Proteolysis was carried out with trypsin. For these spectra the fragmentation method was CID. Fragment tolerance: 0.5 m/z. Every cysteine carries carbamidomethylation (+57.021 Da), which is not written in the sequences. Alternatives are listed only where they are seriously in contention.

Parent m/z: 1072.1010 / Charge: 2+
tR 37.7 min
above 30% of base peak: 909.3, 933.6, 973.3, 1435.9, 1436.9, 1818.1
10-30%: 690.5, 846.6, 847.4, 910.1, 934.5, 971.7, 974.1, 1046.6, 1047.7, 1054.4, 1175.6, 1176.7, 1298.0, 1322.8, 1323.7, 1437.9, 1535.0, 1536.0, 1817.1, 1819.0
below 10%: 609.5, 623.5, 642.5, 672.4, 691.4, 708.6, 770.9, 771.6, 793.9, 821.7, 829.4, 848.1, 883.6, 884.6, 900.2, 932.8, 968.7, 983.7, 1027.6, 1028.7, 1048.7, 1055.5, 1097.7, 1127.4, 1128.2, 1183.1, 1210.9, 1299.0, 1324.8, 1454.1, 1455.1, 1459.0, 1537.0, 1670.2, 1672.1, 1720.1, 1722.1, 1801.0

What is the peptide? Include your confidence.
VVKPGKVLFEISGVSEEVAR
Match confidence: very strong, 99%
Other possibilities: none in contention

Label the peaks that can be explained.
- 690.5: y6
- 846.6: y8
- 933.6: y9
- 1046.6: y10
- 1175.6: y11
- 1322.8: y12
- 1435.9: y13
- 1535.0: y14
- 1720.1: y16
- 1817.1: y17
- 909.3: y17++
- 973.3: y18++
- 609.5: b6
- 708.6: b7
- 821.7: b8
- 968.7: b9
- 1097.7: b10
- 1210.9: b11
- 1298.0: b12
- 1454.1: b14
- 1670.2: b16
- 672.4: y6-H2O
- 771.6: y7-H2O
- 829.4: y8-NH3
- 1028.7: y10-H2O
- 900.2: b17++ or y17-H2O++
- 847.4: y8 13C
- 934.5: y9 13C
- 1047.7: y10 13C
- 1176.7: y11 13C
- 1299.0: b12 13C
- 1436.9: y13 13C
- 1455.1: b14 13C
- 1536.0: y14 13C

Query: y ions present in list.
y6, y8, y9, y10, y11, y12, y13, y14, y16, y17 and y18.

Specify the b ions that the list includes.
b6, b7, b8, b9, b10, b11, b12, b14 and b16.

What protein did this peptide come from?
Large ribosomal subunit protein uL16 (rplP, P14577), residues 96 to 115.

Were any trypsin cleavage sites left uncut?
Yes; the enzyme missed 1, after K6.